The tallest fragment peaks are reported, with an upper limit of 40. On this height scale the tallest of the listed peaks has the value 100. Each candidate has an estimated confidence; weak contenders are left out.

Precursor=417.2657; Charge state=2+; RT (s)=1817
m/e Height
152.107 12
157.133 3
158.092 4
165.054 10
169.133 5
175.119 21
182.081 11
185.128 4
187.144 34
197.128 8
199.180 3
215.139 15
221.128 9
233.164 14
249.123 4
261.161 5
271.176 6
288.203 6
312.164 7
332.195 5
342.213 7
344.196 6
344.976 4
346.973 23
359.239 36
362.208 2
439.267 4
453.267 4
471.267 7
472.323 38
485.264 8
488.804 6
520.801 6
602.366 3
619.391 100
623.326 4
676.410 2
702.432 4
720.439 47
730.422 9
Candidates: {"LTFIALR": 0.99}
Theoretical neutral mass: 832.5171 Da | Error: -0.3 ppm | Bonds covered: 6 of 6 | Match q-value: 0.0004 | Order not fixed by the main ion series: none
Peak assignments:
| m/z | ion |
|---|---|
| 619.39 | y5 |
| 720.44 | y6 |
| 472.32 | y4 |
| 359.24 | y3 |
| 187.14 | a2 |
| 175.12 | y1 |
| 215.14 | b2 |
| 233.16 | int. FI-28 |
| 221.13 | int. TF-28 |
| 197.13 | b2-18 |
| 342.21 | y3-17 |
| 344.20 | b3-18 |
| 271.18 | y2-17 |
| 288.20 | y2 |
| 332.20 | int. FIA |
| 261.16 | int. FI |
| 158.09 | y1-17 |
| 249.12 | int. TF |
| 702.43 | y6-18 |
| 185.13 | int. IA |
| 157.13 | int. IA-28 |
| 602.37 | y5-17 |
| 362.21 | b3 |

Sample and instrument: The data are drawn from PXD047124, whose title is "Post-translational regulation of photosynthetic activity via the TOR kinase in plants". organism=Nicotiana benthamiana. The sample: material: leaf; treatment: biotin labelling; time: 2 h; extract: streptavidin enrichment of biotinylated proteins. Protease for the digest: trypsin. The fragmentation method was HCD, and the measurements were made on Q Exactive.